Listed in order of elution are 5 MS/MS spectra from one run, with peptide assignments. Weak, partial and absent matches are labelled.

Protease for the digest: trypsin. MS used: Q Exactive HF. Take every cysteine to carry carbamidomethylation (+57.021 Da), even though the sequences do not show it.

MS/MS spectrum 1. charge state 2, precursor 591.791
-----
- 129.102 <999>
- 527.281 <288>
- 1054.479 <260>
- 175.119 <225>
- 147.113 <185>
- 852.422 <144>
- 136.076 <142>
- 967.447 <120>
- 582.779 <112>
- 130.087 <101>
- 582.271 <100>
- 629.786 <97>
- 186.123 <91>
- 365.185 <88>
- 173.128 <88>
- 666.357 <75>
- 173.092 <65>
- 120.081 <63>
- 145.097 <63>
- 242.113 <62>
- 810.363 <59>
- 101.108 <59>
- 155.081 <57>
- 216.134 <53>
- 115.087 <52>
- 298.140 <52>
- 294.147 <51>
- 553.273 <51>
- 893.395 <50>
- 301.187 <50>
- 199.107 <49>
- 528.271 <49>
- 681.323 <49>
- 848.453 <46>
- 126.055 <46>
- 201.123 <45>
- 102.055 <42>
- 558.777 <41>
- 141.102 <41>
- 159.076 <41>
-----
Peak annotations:
m/z 129.10: y1-H2O
m/z 147.11: y1
m/z 582.78: prec-H2O++
m/z 130.09: y1-NH3
m/z 173.09: b2
m/z 145.10: a2
m/z 242.11: b3-H2O
m/z 810.36: y7
m/z 101.11: immonium K
m/z 155.08: b2-H2O
m/z 681.32: y6
m/z 102.06: immonium E
Putative peptide: ATSLEAM[Oxidation]TSQK (probable, 85%)
Calculated monoisotopic mass: 1181.5598 Da; Intensity explained: 43%

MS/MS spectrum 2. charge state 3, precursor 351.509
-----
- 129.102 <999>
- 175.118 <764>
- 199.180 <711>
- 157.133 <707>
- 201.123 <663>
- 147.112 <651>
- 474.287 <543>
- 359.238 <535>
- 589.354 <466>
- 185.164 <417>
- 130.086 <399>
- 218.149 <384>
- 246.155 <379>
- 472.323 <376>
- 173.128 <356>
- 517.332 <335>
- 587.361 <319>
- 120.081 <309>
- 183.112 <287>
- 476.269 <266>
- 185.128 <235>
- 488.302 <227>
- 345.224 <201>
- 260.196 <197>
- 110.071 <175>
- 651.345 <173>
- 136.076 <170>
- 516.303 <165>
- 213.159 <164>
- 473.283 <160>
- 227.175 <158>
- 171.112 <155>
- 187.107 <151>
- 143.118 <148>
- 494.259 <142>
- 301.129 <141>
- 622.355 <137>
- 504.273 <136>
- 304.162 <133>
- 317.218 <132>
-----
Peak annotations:
m/z 175.12: y1
m/z 120.08: immonium F
m/z 110.07: immonium H
m/z 651.35: y5
m/z 136.08: immonium Y
m/z 504.27: y4
m/z 304.16: y2
Putative peptide: TYHFTVQ[Deamidated]R (favoured, 65%)

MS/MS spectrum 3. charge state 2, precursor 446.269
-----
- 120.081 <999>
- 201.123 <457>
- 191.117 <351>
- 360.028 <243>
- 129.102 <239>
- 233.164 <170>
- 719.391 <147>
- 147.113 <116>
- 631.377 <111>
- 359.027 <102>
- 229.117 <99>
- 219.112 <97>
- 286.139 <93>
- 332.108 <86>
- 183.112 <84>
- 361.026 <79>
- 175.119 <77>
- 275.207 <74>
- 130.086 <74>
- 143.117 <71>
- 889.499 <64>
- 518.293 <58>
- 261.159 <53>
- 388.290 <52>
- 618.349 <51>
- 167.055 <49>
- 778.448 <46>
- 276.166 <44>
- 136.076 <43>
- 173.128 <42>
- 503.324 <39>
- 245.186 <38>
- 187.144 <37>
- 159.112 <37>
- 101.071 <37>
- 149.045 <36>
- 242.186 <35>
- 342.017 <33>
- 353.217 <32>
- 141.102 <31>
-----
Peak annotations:
m/z 120.08: immonium F
m/z 233.16: a2
m/z 631.38: y5
m/z 175.12: y1
m/z 518.29: y4
m/z 261.16: b2
m/z 778.45: y6
m/z 276.17: y2
Putative peptide: LFLLQ[Deamidated]TR (uncertain, 50%); LFEIITR (outside chance, 30%)

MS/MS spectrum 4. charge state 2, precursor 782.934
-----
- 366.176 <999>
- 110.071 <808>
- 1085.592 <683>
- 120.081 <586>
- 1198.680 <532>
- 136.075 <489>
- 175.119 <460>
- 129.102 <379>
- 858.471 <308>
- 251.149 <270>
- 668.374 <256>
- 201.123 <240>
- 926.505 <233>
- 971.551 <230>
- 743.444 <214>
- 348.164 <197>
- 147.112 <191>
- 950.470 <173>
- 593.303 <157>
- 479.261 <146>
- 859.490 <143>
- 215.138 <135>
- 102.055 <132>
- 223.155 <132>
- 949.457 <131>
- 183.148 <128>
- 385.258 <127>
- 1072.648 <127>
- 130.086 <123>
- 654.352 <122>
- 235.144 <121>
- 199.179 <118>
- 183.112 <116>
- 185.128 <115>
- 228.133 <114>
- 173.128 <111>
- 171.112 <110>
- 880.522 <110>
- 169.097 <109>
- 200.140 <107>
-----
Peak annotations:
m/z 366.18: b3
m/z 110.07: immonium H
m/z 1085.59: y10
m/z 1198.68: y11
m/z 175.12: y1
m/z 858.47: y8
m/z 251.15: int(LH)
m/z 668.37: y12++
m/z 201.12: a2
m/z 971.55: y9
m/z 743.44: y7
m/z 348.16: b3-H2O
m/z 950.47: b8
m/z 593.30: b5
m/z 479.26: b4
m/z 102.06: immonium E
m/z 223.16: int(LH-CO)
m/z 185.13: int(IA)
m/z 228.13: int(LN)
m/z 171.11: int(GI)
m/z 200.14: int(LN-CO)
Putative peptide: DLHLNLDEVVGIAR at M+1 (secure, 99%)
Calculated monoisotopic mass: 1562.8417 Da; Intensity explained: 64%

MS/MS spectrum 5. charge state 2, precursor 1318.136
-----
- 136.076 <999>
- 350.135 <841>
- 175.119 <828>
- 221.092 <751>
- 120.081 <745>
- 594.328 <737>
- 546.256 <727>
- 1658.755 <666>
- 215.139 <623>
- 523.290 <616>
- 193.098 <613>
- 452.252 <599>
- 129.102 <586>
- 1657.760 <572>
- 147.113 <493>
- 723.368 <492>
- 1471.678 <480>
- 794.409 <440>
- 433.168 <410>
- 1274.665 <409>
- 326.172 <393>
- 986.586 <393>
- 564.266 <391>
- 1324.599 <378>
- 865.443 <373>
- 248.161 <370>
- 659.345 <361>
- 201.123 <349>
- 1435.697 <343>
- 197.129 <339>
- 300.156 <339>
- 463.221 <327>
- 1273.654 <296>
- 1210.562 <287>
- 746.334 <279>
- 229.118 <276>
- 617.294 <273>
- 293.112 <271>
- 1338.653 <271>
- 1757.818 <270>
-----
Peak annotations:
m/z 136.08: immonium Y
m/z 350.14: b3
m/z 221.09: b2
m/z 120.08: immonium F
m/z 594.33: y6
m/z 546.26: b5-H2O
m/z 1658.76: y15 M+1
m/z 215.14: int(LT)
m/z 523.29: y5
m/z 193.10: a2
m/z 452.25: y4
m/z 129.10: y1-H2O
m/z 1657.76: y15
m/z 147.11: y1
m/z 723.37: y7
m/z 1471.68: y14
m/z 794.41: y8
m/z 564.27: b5
m/z 1324.60: y13
m/z 865.44: y9
m/z 248.16: y2
m/z 659.35: b6-H2O
m/z 201.12: int(EV-CO)
m/z 197.13: int(LT-H2O)
m/z 300.16: int(AEV)
m/z 463.22: b4
m/z 1210.56: y12
m/z 229.12: int(EV)
m/z 293.11: int(YE)
Putative peptide: GYELTIAEVWFNSEEAAEAAGFTK at M+2 (secure, 99%)
Calculated monoisotopic mass: 2632.2333 Da; Intensity explained: 78%